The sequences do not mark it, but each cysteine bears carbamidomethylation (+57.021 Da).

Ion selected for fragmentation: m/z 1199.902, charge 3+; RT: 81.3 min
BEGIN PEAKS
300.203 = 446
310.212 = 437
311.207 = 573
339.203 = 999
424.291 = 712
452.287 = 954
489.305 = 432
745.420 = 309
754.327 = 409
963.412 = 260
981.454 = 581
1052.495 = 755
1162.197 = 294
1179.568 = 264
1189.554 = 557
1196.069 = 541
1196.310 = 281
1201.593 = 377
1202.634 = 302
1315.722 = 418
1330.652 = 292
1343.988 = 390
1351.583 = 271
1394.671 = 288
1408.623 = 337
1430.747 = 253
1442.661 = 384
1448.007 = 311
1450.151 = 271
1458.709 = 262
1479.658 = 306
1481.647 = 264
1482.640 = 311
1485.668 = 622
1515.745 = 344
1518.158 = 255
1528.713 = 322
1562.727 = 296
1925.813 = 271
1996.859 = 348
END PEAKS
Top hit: IPAGILAM[+15.9949]LDEQSFVASGSDENFHANICNTFGR
Confidence: good, 90%
Close rivals: none close
Chemical formula: C155H237N43O52S2
Theoretical neutral mass: 3596.6664 Da
What each peak is: 339.203 b4, 452.287 b5, 1052.495 y9, 424.291 a5, 981.454 y8, 311.207 a4, 1189.554 y10, 754.327 y6, 1996.859 y18, 1162.197 y32(3+), 1351.583 y24(2+), 1925.813 y17, 1481.647 y26(2+), 963.412 y17(2+)

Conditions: Sample source (organism): Entamoeba histolytica HM-1:IMSS. Proteolytic enzyme: trypsin. MS instrument: Orbitrap Fusion Lumos.